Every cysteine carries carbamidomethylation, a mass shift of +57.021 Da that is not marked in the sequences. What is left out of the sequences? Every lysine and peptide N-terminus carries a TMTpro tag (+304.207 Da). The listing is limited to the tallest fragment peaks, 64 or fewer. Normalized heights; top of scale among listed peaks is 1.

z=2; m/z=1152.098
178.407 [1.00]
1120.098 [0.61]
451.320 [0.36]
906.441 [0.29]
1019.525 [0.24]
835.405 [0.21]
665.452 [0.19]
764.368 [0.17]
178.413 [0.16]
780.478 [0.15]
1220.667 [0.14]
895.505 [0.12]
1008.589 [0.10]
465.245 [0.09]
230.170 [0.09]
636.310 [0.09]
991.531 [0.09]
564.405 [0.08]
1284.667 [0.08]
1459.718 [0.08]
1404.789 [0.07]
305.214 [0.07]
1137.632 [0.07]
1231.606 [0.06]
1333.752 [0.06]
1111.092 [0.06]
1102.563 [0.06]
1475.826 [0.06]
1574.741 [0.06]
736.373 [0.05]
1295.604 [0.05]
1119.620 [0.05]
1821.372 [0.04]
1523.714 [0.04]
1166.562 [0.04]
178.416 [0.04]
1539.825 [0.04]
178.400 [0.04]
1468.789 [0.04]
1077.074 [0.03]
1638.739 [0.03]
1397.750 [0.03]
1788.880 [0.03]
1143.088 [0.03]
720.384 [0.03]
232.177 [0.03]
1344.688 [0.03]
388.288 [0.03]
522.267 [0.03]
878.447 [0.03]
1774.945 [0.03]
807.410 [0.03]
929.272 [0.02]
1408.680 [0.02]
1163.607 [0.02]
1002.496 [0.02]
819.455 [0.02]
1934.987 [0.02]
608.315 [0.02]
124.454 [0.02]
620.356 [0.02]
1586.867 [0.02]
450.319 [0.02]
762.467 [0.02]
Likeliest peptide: CGNQAAIM(ox)ELDDTLK
Probability correct: 99%
PTMs: oxidation on M8
Elemental formula: C84[13C]14H165N21[15N]4O33S2
Explained intensity: 71%
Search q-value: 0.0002
Ions assigned: {"305.214": "tag ion", "451.320": "y1", "465.245": "b1", "522.267": "b2", "564.405": "y2", "608.315": "a3", "636.310": "b3", "665.452": "y3", "736.373": "a4", "762.467": "y4-18", "764.368": "b4", "780.478": "y4", "807.410": "a5", "835.405": "b5", "878.447": "a6", "895.505": "y5", "906.441": "b6", "991.531": "a7", "1002.496": "b7-17", "1008.589": "y6", "1019.525": "b7", "1102.563": "b8-64", "1119.620": "y7-18", "1120.098": "prec-64^2", "1137.632": "y7", "1143.088": "prec-18^2", "1166.562": "b8", "1220.667": "y8-64", "1231.606": "b9-64", "1284.667": "y8", "1295.604": "b9", "1333.752": "y9-64", "1344.688": "b10-64", "1397.750": "y9", "1404.789": "y10-64", "1408.680": "b10", "1459.718": "b11-64", "1468.789": "y10", "1475.826": "y11-64", "1523.714": "b11", "1539.825": "y11", "1574.741": "b12-64", "1638.739": "b12", "1774.945": "y14-64", "1788.880": "b14-64"}

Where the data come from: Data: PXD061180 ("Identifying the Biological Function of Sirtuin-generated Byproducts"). The sample was taken from Homo sapiens. The sample: strain: HCT116; material: cell lysate; extract: soluble fraction after 48-58 °C heat gradient; multiplexed treatments: water control, O-acetyl-ADP-ribose, ADP-ribose, nicotinamide, NAD, AMP (1 mM each). The protease used was trypsin. Setup: Orbitrap Fusion Lumos, HCD.